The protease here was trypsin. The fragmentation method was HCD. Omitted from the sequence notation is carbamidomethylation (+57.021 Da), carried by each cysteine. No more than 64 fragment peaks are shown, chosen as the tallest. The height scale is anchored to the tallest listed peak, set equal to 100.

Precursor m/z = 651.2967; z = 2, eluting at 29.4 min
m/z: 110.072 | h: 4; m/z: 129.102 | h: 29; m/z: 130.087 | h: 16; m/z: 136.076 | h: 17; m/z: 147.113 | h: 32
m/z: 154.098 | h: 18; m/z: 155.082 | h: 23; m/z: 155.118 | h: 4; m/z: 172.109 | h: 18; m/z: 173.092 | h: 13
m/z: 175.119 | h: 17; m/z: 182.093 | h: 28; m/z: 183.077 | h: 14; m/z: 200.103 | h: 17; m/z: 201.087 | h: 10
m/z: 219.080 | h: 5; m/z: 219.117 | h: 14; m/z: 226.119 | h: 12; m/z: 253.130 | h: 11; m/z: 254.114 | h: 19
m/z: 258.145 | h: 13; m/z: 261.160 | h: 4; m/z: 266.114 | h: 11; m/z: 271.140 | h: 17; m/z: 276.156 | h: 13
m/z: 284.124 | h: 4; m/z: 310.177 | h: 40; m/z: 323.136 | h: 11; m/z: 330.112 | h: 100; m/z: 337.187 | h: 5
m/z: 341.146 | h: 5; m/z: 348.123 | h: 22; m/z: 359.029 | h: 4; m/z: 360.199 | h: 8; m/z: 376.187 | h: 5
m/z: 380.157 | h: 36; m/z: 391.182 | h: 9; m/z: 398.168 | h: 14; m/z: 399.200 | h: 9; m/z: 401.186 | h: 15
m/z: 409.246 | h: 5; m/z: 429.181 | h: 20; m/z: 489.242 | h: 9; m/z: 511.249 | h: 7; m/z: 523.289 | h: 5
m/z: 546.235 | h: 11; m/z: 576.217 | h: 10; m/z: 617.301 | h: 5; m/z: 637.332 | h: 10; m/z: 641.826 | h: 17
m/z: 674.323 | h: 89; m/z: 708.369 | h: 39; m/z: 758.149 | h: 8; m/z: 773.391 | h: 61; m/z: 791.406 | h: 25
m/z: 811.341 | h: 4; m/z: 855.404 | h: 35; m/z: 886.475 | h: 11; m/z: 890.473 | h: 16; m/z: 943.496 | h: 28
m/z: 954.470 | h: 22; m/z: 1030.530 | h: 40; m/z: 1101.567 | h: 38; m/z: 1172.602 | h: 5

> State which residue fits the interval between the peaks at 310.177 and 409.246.
Taking the difference yields 99.069, in agreement with valine (V), residue mass 99.068.

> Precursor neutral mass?
Subtract 1.00728 from the m/z and multiply the result by 2: 1300.579 Da.

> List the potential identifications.
EAM(+15.99)VM(+15.99)ANNVYK
How sure: 0.99
Competing matches: n/a

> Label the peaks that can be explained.
mz,ion
330.112,b3-H2O
310.177,y2
708.369,y6
855.404,y7
147.113,y1
129.102,y1-H2O
791.406,y7-CH4SO
954.470,y8
348.123,b3
429.181,b4-H2O
136.076,Y immonium
130.087,y1-NH3
890.473,y8-CH4SO
183.077,b2-H2O
173.092,a2
201.087,b2
576.217,b5-H2O
637.332,y5
399.200,ANNV internal
523.289,y4
409.246,y3
284.124,b3-CH4SO

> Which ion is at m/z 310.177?
You are looking at y2 at m/z 310.177, which corresponds to the last 2 residues (YK), charge 1+.